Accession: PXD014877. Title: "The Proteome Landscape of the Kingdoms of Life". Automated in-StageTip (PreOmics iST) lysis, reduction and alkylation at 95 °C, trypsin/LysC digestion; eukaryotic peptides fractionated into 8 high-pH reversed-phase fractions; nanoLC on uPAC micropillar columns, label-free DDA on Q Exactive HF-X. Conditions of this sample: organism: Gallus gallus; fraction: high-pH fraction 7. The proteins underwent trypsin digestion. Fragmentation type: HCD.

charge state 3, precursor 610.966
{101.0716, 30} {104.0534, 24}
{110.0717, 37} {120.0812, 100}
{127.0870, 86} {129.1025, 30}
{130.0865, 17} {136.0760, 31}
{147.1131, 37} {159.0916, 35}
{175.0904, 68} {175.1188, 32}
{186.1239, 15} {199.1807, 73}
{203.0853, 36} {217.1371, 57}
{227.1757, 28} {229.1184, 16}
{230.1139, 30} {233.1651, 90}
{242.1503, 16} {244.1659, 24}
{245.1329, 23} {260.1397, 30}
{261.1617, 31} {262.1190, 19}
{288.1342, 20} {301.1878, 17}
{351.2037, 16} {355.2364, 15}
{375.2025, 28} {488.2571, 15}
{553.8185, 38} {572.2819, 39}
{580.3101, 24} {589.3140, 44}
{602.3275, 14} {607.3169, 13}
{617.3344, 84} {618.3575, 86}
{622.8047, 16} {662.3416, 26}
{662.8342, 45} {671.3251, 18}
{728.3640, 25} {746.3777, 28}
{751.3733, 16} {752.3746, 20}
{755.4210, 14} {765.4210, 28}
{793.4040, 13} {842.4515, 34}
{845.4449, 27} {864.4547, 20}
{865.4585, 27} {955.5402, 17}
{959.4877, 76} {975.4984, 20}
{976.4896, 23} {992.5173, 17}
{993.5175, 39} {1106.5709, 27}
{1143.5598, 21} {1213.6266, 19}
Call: AMTWQEEISHPAVGFK
Posterior probability: 99%
Mods: none
Molecular formula: C83H123N21O24S
Protein: Ataxin-10 (ATXN10, A0A1D5PLC3)
Peptide ends: one end was not made by the enzyme
Stretches of unproven order: A1-M2, T3-Q5, A12-V13, G14-F15
Fragment annotation:
m/z 101.0716: imm Q
m/z 104.0534: imm M
m/z 110.0717: imm H
m/z 120.0812: imm F
m/z 129.1025: y_1-H2O
m/z 130.0865: y_1-NH3
m/z 147.1131: y_1
m/z 159.0916: imm W
m/z 175.0904: a_2
m/z 203.0853: b_2
m/z 261.1617: y_5^2
m/z 351.2037: y_3
m/z 375.2025: internal AVGF
m/z 607.3169: y_11^2
m/z 618.3575: y_6
m/z 662.3416: y_12-H2O^2
m/z 662.8342: y_12-NH3^2
m/z 755.4210: y_7
m/z 842.4515: y_8
m/z 955.5402: y_9
m/z 1213.6266: y_11